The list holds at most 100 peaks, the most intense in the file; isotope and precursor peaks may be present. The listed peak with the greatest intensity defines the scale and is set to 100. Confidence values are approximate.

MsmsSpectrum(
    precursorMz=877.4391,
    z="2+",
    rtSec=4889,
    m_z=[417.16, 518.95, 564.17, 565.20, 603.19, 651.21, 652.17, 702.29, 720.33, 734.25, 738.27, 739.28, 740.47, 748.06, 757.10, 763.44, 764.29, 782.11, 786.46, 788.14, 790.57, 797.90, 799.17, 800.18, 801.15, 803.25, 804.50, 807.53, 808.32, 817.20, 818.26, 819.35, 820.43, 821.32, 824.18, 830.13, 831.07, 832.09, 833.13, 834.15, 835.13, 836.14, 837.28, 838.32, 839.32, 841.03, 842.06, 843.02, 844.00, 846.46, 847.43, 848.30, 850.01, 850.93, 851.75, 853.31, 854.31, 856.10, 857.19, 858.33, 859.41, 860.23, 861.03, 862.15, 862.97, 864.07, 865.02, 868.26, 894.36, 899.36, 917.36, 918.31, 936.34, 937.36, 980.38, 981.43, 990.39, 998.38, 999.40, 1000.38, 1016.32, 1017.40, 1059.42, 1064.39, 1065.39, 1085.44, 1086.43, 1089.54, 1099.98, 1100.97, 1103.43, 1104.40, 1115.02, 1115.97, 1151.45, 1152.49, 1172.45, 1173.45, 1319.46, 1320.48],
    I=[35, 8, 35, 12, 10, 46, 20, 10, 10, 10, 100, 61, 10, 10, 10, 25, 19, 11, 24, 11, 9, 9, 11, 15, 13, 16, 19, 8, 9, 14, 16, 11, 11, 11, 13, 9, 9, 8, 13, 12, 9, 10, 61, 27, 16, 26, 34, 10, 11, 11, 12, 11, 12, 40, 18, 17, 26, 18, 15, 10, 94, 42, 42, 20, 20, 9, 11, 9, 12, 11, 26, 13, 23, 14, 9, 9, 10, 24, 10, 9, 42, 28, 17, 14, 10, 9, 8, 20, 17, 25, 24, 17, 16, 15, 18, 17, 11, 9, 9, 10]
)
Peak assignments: 417.16 [y4+]; 564.17 [y5+]; 651.21 [y6+]; 738.27 [y7+]; 837.28 [y8+]; 936.34 [y9+]; 1064.39 [y10+]; 1151.45 [y11+]; 763.44 [y15++]; 603.19 [b6+]; 818.26 [b8+]; 917.36 [b9+]; 1016.32 [b10+]; 1103.43 [b11+]; 899.36 [b9-H2O+]; 998.38 [b10-H2O+]; 1085.44 [b11-H2O+]; 1172.45 [b12-H2O+]; 1320.48 [b13-NH3+]; 868.26 [prec-H2O++]; 565.20 [y5+ iso1]; 652.17 [y6+ iso1]; 739.28 [y7+ iso1]; 838.32 [y8+ iso1]; 918.31 [b9+ iso1]; 937.36 [y9+ iso1]; 1017.40 [b10+ iso1]; 1065.39 [y10+ iso1]; 1104.40 [b11+ iso1]; 1152.49 [y11+ iso1]
Candidate: DLSSSLSQVVSSFGANR 0.99
Modified residues: none
Formula: C73H120N22O28
Calculated monoisotopic mass: 1752.8642 Da
Error: -0.3 ppm
Intensity explained: 41%
Cleavages seen: 9 of 16
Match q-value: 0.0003
Precursor neutral mass: 1752.864 Da

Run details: Proteolytic enzyme: trypsin. Ion dissociation was performed by CID. Expect fragment mass errors of up to 0.5 m/z.